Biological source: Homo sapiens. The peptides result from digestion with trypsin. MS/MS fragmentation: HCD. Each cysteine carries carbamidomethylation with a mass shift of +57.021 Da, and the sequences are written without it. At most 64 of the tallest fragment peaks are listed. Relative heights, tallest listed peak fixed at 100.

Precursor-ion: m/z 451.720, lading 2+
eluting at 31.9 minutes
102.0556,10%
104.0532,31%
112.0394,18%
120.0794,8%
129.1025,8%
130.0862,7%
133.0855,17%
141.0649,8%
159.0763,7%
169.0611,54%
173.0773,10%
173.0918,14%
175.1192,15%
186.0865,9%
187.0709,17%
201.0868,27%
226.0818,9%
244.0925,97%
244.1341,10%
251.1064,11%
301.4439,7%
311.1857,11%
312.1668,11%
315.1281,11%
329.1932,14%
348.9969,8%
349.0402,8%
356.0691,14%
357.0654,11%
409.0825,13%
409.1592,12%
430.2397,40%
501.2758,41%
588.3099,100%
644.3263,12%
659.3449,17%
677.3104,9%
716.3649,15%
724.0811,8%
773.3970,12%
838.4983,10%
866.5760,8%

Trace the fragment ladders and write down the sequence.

The uncharged mass of the precursor at m/z 451.720 (2+) is 901.425 Da.

The y ladder begins at 19.018 (water plus a proton) and is read from the C-terminus:
y1 175.1192: +156.1014 = R
y3 329.1932: +154.0740 = a gap consistent with G + P
y4 430.2397: +101.0465 = T
y5 501.2758: +71.0361 = A
y6 588.3099: +87.0341 = S
y7 659.3449: +71.0350 = A
y8 716.3649: +57.0200 = G
y9 773.3970: +57.0321 = G
From the last y ion to the whole peptide (MH+): 129.04 = perhaps E

b-ion series, N-terminus onward, starting at 1.007 (a proton):
b(n) 187.0709: +186.0636 = a gap consistent with W, or A + D, or E + G
b(n) 244.0925: +57.0216 = G
b(n) 315.1281: +71.0356 = A

Partial sequence: [129.04 Da]GGASAT[154.0740 Da]R.

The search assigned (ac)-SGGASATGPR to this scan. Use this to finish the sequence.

129.04: (ac)-S, 129.043 by calculation
154.0740: GP, 154.074 by calculation
Whole peptide: calculated 901.425 Da, measured 901.425.

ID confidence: 99%
Assigned peaks:
  102.0556 a1
  159.0763 a2
  169.0611 b2-H2O
  173.0918 int AT
  175.1192 y1
  186.0865 int GGA
  187.0709 b2
  226.0818 b3-H2O
  244.0925 b3
  312.1668 y3-NH3
  315.1281 b4
  329.1932 y3
  430.2397 y4
  501.2758 y5
  588.3099 y6
  659.3449 y7
  716.3649 y8
  773.3970 y9